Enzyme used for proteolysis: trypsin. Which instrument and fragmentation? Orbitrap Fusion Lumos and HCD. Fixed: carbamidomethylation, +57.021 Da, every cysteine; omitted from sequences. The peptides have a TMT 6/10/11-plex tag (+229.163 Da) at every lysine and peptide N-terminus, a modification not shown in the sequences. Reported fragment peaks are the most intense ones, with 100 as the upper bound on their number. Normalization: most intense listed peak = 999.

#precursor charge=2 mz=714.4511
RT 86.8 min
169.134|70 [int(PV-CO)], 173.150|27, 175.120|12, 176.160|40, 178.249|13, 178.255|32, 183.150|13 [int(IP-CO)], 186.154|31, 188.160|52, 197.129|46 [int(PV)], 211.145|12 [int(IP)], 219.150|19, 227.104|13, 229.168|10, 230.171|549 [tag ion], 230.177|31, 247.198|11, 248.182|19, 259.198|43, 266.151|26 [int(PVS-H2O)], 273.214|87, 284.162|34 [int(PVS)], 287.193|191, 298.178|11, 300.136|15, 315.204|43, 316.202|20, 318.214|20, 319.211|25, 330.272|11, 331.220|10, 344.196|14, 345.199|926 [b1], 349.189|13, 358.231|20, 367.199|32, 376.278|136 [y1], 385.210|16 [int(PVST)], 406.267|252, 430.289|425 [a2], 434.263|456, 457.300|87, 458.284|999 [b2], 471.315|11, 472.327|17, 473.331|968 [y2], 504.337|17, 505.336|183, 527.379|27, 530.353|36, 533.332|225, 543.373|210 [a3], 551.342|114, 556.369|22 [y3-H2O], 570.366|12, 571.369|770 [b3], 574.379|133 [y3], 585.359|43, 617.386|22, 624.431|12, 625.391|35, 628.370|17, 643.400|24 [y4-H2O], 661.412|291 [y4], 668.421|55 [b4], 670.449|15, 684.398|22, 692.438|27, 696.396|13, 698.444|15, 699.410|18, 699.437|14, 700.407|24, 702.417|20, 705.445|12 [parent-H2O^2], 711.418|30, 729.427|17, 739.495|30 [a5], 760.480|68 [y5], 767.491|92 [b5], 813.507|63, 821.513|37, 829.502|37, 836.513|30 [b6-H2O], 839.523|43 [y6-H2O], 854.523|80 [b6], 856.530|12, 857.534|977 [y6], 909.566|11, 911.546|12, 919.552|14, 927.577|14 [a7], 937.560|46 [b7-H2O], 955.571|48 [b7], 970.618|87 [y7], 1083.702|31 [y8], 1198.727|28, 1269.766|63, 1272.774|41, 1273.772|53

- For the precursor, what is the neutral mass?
  The value is 1426.888 Da, the product of (m/z − 1.00728) and 2.

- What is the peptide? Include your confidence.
  DIIPVSTPK - very strong